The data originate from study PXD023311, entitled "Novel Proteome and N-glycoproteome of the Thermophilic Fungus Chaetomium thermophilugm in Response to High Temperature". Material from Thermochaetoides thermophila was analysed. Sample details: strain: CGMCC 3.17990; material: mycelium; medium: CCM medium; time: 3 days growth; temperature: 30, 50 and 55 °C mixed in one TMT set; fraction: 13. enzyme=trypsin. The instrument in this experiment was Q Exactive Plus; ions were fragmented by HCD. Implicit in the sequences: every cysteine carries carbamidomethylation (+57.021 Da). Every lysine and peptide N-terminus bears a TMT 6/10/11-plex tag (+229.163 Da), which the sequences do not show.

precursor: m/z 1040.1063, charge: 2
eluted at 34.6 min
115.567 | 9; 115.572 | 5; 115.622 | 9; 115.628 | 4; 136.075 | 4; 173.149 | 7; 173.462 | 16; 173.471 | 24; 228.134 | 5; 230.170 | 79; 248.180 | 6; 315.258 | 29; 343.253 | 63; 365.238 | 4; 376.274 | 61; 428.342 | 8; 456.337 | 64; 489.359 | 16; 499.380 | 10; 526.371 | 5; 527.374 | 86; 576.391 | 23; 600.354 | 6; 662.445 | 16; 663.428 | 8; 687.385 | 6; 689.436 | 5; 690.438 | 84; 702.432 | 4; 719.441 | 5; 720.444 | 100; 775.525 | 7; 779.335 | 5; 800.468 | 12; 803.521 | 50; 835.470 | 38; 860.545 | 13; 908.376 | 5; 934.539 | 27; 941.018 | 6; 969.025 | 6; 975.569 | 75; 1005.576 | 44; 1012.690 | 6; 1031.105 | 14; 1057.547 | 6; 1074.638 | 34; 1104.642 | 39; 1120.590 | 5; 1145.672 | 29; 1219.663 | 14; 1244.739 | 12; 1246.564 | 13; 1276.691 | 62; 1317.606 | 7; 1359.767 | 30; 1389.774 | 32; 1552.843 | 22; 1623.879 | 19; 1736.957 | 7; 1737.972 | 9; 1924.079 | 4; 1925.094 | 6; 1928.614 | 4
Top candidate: LLAYLGDVAVN[Deamidated]GSSIK, probability 99%
Formula: C89[13C]8H161N19[15N]2O28; Monoisotopic mass: 2078.2029 Da; Precursor error: -2.3 ppm; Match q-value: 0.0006; Protein's organism: Chaetomium thermophilum; Order taken from the database: none
Annotated peaks:
136.08 immonium Y
230.17 tag ion
315.26 a1
343.25 b1
376.27 y1
428.34 a2
456.34 b2
489.36 y2
499.38 a3
527.37 b3
576.39 y3
662.45 a4
663.43 y4
690.44 b4
702.43 y5-H2O
720.44 y5
775.53 a5
803.52 b5
835.47 y6
860.55 b6
934.54 y7
975.57 b7
1005.58 y8
1031.11 prec-H2O^2+
1074.64 b8
1104.64 y9
1145.67 b9
1219.66 y10
1244.74 b10
1276.69 y11
1359.77 b11
1389.77 y12
1552.84 y13
1623.88 y14
1736.96 y15
1737.97 y15 M+1